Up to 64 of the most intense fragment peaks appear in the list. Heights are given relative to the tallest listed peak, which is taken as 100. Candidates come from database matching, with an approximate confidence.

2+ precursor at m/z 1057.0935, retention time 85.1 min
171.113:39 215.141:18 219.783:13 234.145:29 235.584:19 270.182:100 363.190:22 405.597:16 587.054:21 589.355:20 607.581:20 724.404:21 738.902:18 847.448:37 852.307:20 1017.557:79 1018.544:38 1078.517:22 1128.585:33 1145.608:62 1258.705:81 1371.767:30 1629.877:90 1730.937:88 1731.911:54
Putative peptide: GIVLTGGGSLIQGLEELIESK
Confidence in the match: 0.99
Molecular formula: C93H161N23O32; Calculated mass: 2112.1678 Da; Precursor error: +2.2 ppm; Bonds covered: 12 of 20; Precursor neutral mass: 2112.172 Da; Residues whose order the peaks leave open: G1-I2, G6-S9, G13-L14, S20-K21
Interpreted peaks: 171.113 (b2) | 215.141 (int LT) | 234.145 (y2) | 270.182 (b3) | 363.190 (y3) | 589.355 (y5) | 724.404 (b9-H2O) | 847.448 (y7) | 1017.557 (y9) | 1128.585 (y10-NH3) | 1145.608 (y10) | 1258.705 (y11) | 1371.767 (y12) | 1629.877 (y16) | 1730.937 (y17)

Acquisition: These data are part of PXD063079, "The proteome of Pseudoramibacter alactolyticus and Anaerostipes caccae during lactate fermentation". The study's record names Anaerostipes caccae and Pseudoramibacter alactolyticus. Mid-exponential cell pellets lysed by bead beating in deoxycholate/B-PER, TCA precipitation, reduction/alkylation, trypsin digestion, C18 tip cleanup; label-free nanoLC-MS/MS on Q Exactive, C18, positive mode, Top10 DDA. Sample details: material: cells; time: mid-exponential phase. Proteins were subjected to digestion with trypsin. Run on Q Exactive, fragmented with HCD.